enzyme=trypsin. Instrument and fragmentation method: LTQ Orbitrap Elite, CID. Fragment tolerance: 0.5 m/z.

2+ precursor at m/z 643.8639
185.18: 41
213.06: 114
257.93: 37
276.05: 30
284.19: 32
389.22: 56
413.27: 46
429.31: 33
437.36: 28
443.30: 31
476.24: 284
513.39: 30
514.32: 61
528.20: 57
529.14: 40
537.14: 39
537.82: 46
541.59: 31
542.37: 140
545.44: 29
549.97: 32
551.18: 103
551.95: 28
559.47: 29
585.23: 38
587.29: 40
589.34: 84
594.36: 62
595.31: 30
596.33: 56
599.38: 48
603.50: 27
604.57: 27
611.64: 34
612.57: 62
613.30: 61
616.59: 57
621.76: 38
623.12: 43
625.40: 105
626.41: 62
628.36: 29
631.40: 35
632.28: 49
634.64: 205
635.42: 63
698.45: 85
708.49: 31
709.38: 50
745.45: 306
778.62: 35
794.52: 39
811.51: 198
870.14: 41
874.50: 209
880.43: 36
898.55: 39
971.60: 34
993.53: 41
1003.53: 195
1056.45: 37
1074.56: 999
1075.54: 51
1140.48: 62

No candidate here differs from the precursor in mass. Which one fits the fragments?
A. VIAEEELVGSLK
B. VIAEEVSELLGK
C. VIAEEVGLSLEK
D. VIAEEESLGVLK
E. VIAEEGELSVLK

Result: C, VIAEEVGLSLEK. Matching b and y ions: 13 for A, 13 for B, 19 for C, 14 for D and 14 for E.

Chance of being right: 99%
Fragment assignments:
| m/z | ion |
|---|---|
| 1074.56 | y10+ |
| 745.45 | y7+ |
| 476.24 | y4+ |
| 874.50 | y8+ |
| 634.64 | p-H2O++ |
| 811.51 | b8+ |
| 1003.53 | y9+ |
| 542.37 | b5+ |
| 213.06 | b2+ |
| 698.45 | b7+ |
| 589.34 | y5+ |
| 594.36 | y11++ |
| 613.30 | a6+ |
| 514.32 | a5+ |
| 389.22 | y3+ |
| 1075.54 | y10+ M+1 |
| 537.82 | y10++ |
| 413.27 | b4+ |
| 185.18 | a2+ |
| 993.53 | b10-H2O+ |
| 898.55 | b9+ |
| 880.43 | b9-H2O+ |
| 284.19 | b3+ |
| 276.05 | y2+ |
| 628.36 | y6-H2O+ |